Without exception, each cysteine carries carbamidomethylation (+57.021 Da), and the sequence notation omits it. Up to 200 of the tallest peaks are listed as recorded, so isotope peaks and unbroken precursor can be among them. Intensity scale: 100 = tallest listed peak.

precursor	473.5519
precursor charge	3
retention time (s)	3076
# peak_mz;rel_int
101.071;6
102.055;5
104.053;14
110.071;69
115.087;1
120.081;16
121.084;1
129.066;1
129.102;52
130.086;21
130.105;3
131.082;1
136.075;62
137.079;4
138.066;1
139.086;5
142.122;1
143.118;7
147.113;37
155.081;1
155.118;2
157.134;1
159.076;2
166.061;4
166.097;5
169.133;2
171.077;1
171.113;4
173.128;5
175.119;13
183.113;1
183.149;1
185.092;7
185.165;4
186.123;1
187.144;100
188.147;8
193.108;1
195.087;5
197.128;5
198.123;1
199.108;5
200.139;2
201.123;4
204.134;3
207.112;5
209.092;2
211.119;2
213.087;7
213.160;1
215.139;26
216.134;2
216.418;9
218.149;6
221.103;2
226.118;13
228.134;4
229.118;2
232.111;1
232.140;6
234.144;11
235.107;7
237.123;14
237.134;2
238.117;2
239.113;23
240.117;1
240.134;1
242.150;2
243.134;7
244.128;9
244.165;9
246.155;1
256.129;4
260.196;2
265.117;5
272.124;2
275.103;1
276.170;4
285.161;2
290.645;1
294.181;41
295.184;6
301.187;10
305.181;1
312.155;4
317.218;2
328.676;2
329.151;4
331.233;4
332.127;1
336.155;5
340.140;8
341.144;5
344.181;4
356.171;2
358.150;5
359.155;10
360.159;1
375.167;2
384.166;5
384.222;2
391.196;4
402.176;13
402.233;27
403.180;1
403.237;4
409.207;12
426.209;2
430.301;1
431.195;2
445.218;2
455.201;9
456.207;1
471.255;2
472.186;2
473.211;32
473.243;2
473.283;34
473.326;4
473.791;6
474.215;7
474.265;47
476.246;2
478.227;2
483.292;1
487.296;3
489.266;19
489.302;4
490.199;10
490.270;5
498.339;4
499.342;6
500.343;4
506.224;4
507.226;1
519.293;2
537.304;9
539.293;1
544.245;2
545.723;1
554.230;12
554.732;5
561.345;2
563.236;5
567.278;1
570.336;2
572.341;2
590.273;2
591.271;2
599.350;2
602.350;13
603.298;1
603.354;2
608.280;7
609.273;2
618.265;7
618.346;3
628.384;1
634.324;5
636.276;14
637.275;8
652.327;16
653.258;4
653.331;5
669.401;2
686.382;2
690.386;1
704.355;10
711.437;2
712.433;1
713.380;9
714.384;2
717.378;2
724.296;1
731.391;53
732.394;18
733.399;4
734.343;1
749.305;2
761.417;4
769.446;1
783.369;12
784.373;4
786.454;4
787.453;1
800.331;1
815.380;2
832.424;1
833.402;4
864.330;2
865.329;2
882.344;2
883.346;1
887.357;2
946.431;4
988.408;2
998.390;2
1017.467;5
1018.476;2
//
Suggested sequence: HTYAYMDKDFK
How sure: very strong, 99%
Other candidates: none close
Elemental formula: C65H91N15O19S | Calculated monoisotopic mass: 1417.6336 Da | Mass error: +0.2 ppm | Share of listed intensity explained: 40% | Cleavages seen: 9 of 10 | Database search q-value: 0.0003 | Observed mass: 1417.634 Da
Interpreted peaks:
| m/z | ion |
|---|---|
| 104.053 | immonium M |
| 110.071 | immonium H |
| 120.081 | immonium F |
| 121.084 | immonium F 13C |
| 129.102 | y1-18 |
| 130.086 | y1-17 |
| 130.105 | y1-18 13C |
| 136.075 | immonium Y |
| 137.079 | immonium Y 13C |
| 147.113 | y1 |
| 211.119 | a2 |
| 221.103 | b2-18 |
| 239.113 | b2 |
| 240.117 | b2 13C |
| 276.170 | y2-18 |
| 294.181 | y2 |
| 295.184 | y2 13C |
| 336.155 | internal-TYA |
| 359.155 | internal-DKD |
| 360.159 | internal-DKD 13C |
| 375.167 | internal-MDK |
| 384.166 | b6^2 |
| 391.196 | y3-18 |
| 402.176 | b3 |
| 403.180 | b3 13C |
| 409.207 | y3 |
| 455.201 | b4-18 |
| 456.207 | b4-18 13C |
| 490.199 | internal-MDKD |
| 506.224 | internal-DKDF |
| 507.226 | internal-DKDF 13C |
| 519.293 | y4-18 |
| 537.304 | y4 |
| 554.230 | b9-18^2 |
| 554.732 | b9-18^2 13C |
| 563.236 | b9^2 |
| 608.280 | a5 |
| 618.265 | b5-18 |
| 634.324 | y5-18 |
| 636.276 | b5 |
| 637.275 | b5 13C |
| 652.327 | y5 |
| 653.331 | y5 13C |
| 749.305 | b6-18 |
| 783.369 | y6 |
| 784.373 | y6 13C |
| 864.330 | b7-18 |
| 865.329 | b7-18 13C |
| 882.344 | b7 |
| 883.346 | b7 13C |
| 946.431 | y7 |
| 1017.467 | y8 |
| 1018.476 | y8 13C |

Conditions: Experimental condition: organism: microbial mat metagenome (Epsilon- and Gammaproteobacteria); material: filamentous microbial biofilm; setting: shallow-water marine gas vent, about 3 m depth; extract: total protein, Laemmli buffer and urea, in-gel trypsin digest; method: label-free nanoLC-MS/MS, C18, Q Exactive HF, data-dependent acquisition. For digestion, trypsin was used.